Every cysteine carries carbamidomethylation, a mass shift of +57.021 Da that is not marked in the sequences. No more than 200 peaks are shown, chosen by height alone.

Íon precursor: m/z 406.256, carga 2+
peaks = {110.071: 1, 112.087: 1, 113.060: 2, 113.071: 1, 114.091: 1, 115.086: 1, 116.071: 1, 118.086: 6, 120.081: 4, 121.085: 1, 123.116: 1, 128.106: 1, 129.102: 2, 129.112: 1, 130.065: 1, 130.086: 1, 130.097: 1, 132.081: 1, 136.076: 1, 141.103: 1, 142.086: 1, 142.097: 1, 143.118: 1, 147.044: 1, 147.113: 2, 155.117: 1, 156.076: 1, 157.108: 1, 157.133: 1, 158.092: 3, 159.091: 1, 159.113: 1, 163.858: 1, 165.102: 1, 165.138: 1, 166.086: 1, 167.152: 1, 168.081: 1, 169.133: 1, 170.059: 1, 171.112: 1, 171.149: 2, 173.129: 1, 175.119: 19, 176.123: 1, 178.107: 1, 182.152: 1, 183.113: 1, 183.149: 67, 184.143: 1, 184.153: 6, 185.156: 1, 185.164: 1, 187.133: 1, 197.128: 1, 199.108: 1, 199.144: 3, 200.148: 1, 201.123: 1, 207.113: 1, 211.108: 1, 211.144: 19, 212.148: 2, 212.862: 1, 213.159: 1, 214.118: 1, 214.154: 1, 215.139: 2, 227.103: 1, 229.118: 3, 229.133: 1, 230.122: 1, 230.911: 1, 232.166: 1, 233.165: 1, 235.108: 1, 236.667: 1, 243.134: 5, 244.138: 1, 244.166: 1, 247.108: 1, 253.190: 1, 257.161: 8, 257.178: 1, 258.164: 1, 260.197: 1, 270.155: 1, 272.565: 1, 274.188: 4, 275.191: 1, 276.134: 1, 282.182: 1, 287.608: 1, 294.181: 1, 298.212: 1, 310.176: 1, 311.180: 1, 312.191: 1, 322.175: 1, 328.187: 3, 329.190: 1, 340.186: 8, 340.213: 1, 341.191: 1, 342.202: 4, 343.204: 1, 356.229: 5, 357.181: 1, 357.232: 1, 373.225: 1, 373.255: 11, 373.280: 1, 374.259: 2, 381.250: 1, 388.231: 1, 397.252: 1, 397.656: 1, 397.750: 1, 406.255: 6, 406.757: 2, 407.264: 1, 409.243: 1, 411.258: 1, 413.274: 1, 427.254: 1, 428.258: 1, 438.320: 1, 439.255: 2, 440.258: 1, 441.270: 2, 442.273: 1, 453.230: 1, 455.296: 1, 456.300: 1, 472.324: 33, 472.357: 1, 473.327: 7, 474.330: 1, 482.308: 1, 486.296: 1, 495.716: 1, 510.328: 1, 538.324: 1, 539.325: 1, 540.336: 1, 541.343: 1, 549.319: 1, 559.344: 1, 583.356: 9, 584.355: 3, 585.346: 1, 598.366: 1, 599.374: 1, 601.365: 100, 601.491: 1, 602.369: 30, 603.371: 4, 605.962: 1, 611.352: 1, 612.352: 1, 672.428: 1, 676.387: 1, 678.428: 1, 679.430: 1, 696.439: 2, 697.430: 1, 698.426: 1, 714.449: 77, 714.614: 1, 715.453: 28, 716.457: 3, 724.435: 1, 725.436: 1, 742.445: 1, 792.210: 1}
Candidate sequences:
1. PLEVVVR, 0.99
Calculated monoisotopic mass: 810.4963 Da
Matched intensity: 90%
Backbone bonds with an ion: 6 of 6
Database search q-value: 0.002
Measured neutral mass: 810.497 Da
Cleavage: one end was not made by the enzyme
Order not fixed by the main ion series: none
Annotated peaks: 175.119 y1, 274.188 y2, 373.255 y3, 472.324 y4, 236.667 y4²⁺, 601.365 y5, 714.449 y6, 211.144 b2, 340.186 b3, 439.255 b4, 538.324 b5, 157.108 y1-H2O, 158.092 y1-NH3, 257.161 y2-NH3, 356.229 y3-NH3, 455.296 y4-NH3, 583.356 y5-H2O, 696.439 y6-H2O, 697.430 y6-NH3, 322.175 b3-H2O, 183.149 a2, 312.191 a3, 411.258 a4, 510.328 a5, 397.252 precursor-H2O²⁺, 406.255 precursor²⁺, 171.149 int(VV-CO), 199.144 int(VV), 201.123 int(EV-CO), 211.108 int(EV-H2O), 215.139 int(LE-CO), 229.118 int(EV), 243.134 int(LE), 298.212 int(VVV), 310.176 int(EVV-H2O), 328.187 int(EVV), 342.202 int(LEV), 427.254 int(EVVV), 441.270 int(LEVV), 112.087 imm. R-NH3, 129.112 imm. R, 176.123 y1 13C, 184.153 a2 13C, 185.156 a2 13C2, 200.148 int(VV) 13C, 212.148 b2 13C, 230.122 int(EV) 13C, 244.138 int(LE) 13C, 258.164 y2-NH3 13C, 275.191 y2 13C, 311.180 int(EVV-H2O) 13C, 329.190 int(EVV) 13C, 341.191 b3 13C, 343.204 int(LEV) 13C, 357.232 y3-NH3 13C, 374.259 y3 13C, 397.750 precursor-H2O²⁺ 13C, 406.757 precursor²⁺ 13C, 428.258 int(EVVV) 13C, 440.258 b4 13C, 442.273 int(LEVV) 13C, 456.300 y4-NH3 13C, 473.327 y4 13C, 474.330 y4 13C2, 539.325 b5 13C, 584.355 y5-H2O 13C, 602.369 y5 13C, 603.371 y5 13C2, 715.453 y6 13C, 716.457 y6 13C2

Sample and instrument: For digestion, trypsin was used. The peptide ions were fragmented by HCD; the mass spectrometer was Orbitrap Exploris 480.